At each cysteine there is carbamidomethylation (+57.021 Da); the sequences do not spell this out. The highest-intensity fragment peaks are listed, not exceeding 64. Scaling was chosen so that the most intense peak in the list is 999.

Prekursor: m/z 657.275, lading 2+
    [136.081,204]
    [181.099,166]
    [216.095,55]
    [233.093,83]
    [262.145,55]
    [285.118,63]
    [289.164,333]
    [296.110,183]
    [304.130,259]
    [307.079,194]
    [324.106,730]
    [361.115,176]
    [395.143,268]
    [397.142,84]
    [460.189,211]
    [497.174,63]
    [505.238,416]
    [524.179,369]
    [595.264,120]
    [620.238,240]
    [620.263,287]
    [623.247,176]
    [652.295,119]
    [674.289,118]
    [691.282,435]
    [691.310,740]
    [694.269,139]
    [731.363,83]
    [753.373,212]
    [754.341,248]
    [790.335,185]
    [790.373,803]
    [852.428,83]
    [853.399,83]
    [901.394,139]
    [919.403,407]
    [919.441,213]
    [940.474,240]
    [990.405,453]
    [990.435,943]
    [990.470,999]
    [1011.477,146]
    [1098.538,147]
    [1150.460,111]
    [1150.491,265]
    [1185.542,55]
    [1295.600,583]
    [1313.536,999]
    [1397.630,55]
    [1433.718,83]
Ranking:
1) YCAEVADTDNR - firm
Elemental formula: C52H80N16O22S
Theoretical neutral mass: 1312.5354 Da
Bond coverage: 8 of 10
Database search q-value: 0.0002
Protein's organism: Fasciola hepatica
Order not shown by the fragments: T8-D9, N10-R11
Annotation:
    [136.081,204] n/a
    [181.099,166] n/a
    [216.095,55] n/a
    [233.093,83] n/a
    [262.145,55] n/a
    [285.118,63] n/a
    [289.164,333] y2
    [296.110,183] a2
    [304.130,259] n/a
    [307.079,194] n/a
    [324.106,730] b2
    [361.115,176] n/a
    [395.143,268] b3
    [397.142,84] n/a
    [460.189,211] int. CAEV
    [497.174,63] n/a
    [505.238,416] y4
    [524.179,369] b4
    [595.264,120] n/a
    [620.238,240] n/a
    [620.263,287] y5
    [623.247,176] b5
    [652.295,119] n/a
    [674.289,118] n/a
    [691.282,435] n/a
    [691.310,740] y6
    [694.269,139] n/a
    [731.363,83] n/a
    [753.373,212] n/a
    [754.341,248] n/a
    [790.335,185] n/a
    [790.373,803] y7
    [852.428,83] n/a
    [853.399,83] n/a
    [901.394,139] y8-H2O
    [919.403,407] y8
    [919.441,213] n/a
    [940.474,240] n/a
    [990.405,453] n/a
    [990.435,943] y9
    [990.470,999] n/a
    [1011.477,146] n/a
    [1098.538,147] n/a
    [1150.460,111] n/a
    [1150.491,265] y10
    [1185.542,55] n/a
    [1295.600,583] n/a
    [1313.536,999] n/a
    [1397.630,55] n/a
    [1433.718,83] n/a

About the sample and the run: Derived from Fasciola hepatica. Experimental condition: material: extracellular vesicles from excretory-secretory products; time: adult stage, 5 h culture; extract: gravity flow dialysis isolation. Proteins were cut into peptides with trypsin.